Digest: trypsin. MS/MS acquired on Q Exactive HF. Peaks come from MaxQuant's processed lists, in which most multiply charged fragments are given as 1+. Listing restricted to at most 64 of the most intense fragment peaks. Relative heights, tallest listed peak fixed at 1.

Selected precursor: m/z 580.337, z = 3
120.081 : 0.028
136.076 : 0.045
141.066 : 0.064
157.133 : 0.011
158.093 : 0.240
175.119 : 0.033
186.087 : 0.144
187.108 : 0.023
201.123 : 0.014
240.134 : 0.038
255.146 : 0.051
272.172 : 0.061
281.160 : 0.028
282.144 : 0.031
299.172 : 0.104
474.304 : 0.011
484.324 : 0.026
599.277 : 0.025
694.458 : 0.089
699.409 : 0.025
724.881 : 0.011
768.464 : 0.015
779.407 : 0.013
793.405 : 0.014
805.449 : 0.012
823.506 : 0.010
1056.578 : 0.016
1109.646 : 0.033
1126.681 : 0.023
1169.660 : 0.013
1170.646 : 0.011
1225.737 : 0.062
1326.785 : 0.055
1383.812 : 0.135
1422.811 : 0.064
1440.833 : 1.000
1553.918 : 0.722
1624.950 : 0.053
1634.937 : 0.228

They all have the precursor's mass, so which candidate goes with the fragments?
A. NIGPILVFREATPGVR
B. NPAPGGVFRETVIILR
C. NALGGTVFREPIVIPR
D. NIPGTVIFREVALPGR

C
b and y ions that find a matching peak: 2 for A, 2 for B, 14 for C and 2 for D.

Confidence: confident
Matched peaks:
immonium F	120.081
a2	158.093
y1	175.119
b2	186.087
internal-TV	201.123
y2-NH3	255.146
y2	272.172
b3-H2O	281.160
b3-NH3	282.144
b3	299.172
y4	484.324
y6	694.458
y14-H2O^2	768.464
y7	823.506
y9-NH3	1109.646
y9	1126.681
y10	1225.737
y11	1326.785
y12	1383.812
y13-H2O	1422.811
y13	1440.833
y14	1553.918
y15	1624.950